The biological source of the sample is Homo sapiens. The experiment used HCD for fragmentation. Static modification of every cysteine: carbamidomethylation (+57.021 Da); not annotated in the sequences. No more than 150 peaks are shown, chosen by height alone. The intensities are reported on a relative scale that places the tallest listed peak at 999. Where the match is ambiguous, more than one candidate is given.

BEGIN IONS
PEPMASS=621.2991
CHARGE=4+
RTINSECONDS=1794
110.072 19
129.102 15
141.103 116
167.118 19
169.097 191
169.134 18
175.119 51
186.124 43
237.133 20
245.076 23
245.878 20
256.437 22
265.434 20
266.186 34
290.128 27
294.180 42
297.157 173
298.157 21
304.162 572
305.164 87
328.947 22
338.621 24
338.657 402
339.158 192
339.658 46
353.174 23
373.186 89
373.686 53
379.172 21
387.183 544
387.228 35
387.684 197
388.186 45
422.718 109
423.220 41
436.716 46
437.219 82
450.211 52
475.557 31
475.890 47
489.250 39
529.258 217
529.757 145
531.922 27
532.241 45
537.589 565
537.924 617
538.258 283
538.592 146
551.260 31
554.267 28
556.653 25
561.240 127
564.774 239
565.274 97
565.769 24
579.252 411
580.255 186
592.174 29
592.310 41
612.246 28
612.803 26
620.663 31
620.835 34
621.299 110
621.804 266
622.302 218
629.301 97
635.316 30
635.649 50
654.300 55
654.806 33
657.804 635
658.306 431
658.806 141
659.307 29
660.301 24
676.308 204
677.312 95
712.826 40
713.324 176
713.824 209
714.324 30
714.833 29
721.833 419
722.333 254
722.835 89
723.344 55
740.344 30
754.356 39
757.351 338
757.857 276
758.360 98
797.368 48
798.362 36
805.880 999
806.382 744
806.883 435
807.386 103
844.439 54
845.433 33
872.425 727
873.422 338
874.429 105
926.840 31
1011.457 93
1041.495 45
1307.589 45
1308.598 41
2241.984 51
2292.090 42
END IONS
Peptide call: PGSHAEPPVPAQGEAPGEQARDER
How sure: 99%
Mods: none
Chemical formula: C103H160N34O38
Theoretical neutral mass: 2481.1633 Da
Precursor error: +1.6 ppm
Share of listed intensity explained: 85%
Source protein: Eukaryotic translation initiation factor 3 subunit B (EIF3B, P55884)
Taxon: Homo sapiens
Interpreted peaks:
175.119,y(1)
304.162,y(2)
529.258,y(9)(2+)
353.174,y(9)(3+)
564.774,y(10)(2+)
629.301,y(11)(2+)
657.804,y(12)(2+)
721.833,y(13)(2+)
757.351,y(14)(2+)
805.880,y(15)(2+)
537.589,y(15)(3+)
635.316,y(18)(3+)
379.172,b(4)
450.211,b(5)
579.252,b(6)
290.128,b(6)(2+)
676.308,b(7)
338.657,b(7)(2+)
387.183,b(8)(2+)
872.425,b(9)
436.716,b(9)(2+)
712.826,y(13)-H2O(2+)
713.324,y(13)-NH3(2+)
797.368,y(15)-NH3(2+)
561.240,b(6)-H2O
551.260,a(6)
621.299,prec(4+)
141.103,internal PA-CO
169.097,internal PA
245.076,internal DE
294.180,internal PPV
297.157,internal PAQ
110.072,imm H
298.157,internal PAQ M+1
305.164,y(2) M+1
339.158,b(7)(2+) M+1
339.658,b(7)(2+) M+2
387.684,b(8)(2+) M+1
388.186,b(8)(2+) M+2
529.757,y(9)(2+) M+1
537.924,y(15)(3+) M+1
538.258,y(15)(3+) M+2
538.592,y(15)(3+) M+3
565.274,y(10)(2+) M+1
580.255,b(6) M+1
635.649,y(18)(3+) M+1
658.306,y(12)(2+) M+1
658.806,y(12)(2+) M+2
659.307,y(12)(2+) M+3
677.312,b(7) M+1
713.824,y(13)-NH3(2+) M+1
714.324,y(13)-NH3(2+) M+2
722.333,y(13)(2+) M+1
722.835,y(13)(2+) M+2
757.857,y(14)(2+) M+1
758.360,y(14)(2+) M+2
806.382,y(15)(2+) M+1
806.883,y(15)(2+) M+2
807.386,y(15)(2+) M+3
873.422,b(9) M+1
874.429,b(9) M+2